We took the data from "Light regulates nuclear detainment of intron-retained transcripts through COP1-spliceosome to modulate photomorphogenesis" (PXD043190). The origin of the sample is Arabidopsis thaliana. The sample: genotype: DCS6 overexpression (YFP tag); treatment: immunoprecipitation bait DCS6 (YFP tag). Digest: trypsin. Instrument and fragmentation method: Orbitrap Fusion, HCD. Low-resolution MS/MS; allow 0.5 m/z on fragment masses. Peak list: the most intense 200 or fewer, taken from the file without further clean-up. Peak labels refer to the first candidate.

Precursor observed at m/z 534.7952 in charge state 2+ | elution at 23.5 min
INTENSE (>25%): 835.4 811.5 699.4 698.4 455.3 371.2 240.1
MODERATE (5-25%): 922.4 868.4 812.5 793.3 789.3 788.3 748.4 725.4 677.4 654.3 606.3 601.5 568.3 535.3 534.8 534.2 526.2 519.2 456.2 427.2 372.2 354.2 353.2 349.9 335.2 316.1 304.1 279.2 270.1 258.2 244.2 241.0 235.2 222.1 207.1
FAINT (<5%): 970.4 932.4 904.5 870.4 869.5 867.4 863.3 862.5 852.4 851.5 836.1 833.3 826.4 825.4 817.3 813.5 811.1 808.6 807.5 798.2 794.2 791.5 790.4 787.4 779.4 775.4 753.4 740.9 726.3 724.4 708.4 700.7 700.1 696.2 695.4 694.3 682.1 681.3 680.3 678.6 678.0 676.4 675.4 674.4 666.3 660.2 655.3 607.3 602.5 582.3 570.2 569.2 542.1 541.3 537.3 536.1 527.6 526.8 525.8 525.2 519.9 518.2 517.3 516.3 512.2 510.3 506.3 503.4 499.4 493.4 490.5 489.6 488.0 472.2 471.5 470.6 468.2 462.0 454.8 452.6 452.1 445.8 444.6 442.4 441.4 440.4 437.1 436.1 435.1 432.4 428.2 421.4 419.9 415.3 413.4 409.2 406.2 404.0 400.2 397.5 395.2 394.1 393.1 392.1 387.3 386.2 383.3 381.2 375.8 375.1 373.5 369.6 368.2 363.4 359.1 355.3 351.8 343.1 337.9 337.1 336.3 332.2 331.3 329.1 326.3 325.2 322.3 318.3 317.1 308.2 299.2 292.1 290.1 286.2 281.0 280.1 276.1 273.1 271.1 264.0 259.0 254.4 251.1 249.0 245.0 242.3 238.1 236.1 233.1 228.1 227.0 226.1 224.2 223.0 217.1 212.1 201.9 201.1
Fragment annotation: 244.2 y2 +PK; 381.2 y3 +H; 601.5 y5 +GY; 698.4 y6 +P; 349.9 y6²⁺; 811.5 y7 +L; 258.2 b2 +EK; 371.2 b3 +L; 825.4 b7; 922.4 b8 +P; 240.1 b2-H2O; 353.2 b3-H2O; 904.5 b8-H2O; 372.2 b3 13C; 602.5 y5 13C; 699.4 y6 13C; 812.5 y7 13C; 826.4 b7 13C
Best hit: EKLPGYHPK
Reliability: 99%
PTMs: none; Elemental formula: C50H77N13O13; Precursor error: -0.5 ppm; From protein: Dehydrin ERD14 (ERD14, P42763); Location: 166-174; Taxon: Arabidopsis thaliana; Observed mass: 1067.576 Da; Stretches of unproven order: E1-K2, G5-Y6